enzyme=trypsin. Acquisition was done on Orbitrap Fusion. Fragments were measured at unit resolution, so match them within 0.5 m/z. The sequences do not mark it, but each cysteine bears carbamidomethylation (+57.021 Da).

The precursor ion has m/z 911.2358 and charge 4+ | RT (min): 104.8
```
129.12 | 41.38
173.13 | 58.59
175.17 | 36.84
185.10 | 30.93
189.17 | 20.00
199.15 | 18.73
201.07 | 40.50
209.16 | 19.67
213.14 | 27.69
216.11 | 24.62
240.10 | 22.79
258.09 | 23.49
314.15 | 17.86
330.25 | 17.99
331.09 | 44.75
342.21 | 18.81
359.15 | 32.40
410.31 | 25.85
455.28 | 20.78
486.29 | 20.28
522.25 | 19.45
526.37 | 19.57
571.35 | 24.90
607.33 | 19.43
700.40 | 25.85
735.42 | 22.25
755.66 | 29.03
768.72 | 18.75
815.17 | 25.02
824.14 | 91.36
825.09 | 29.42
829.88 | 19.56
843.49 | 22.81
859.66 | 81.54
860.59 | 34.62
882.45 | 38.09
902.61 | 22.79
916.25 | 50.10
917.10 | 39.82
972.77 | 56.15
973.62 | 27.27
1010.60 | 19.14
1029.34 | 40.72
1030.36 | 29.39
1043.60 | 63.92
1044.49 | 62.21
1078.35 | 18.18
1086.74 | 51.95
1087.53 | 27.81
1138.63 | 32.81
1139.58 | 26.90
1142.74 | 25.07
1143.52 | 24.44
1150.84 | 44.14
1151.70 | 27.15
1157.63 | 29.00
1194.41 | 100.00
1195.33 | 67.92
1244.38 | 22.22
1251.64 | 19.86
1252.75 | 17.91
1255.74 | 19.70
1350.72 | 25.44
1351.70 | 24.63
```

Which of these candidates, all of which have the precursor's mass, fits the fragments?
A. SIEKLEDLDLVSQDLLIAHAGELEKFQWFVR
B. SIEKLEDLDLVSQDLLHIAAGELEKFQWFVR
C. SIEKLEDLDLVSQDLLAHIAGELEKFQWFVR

Choice A, SIEKLEDLDLVSQDLLIAHAGELEKFQWFVR. A count of matched b and y ions gives 26 for A, 24 for B and 24 for C.

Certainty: 99%
Fragment matches: a2 at 173.13, y1 at 175.17, b2 at 201.07, b3 at 330.25, b9++ at 522.25, b5 at 571.35, y4 at 607.33, b6 at 700.40, y5 at 735.42, y12++ at 755.66, y13++ at 824.14, y14++ at 859.66, y6 at 882.45, y15++ at 916.25, y16++ at 972.77, y7 at 1010.60, y17++ at 1029.34, b9 at 1043.60, y18++ at 1086.74, b10-H2O at 1138.63, y19++ at 1150.84, y20++ at 1194.41, b11 at 1255.74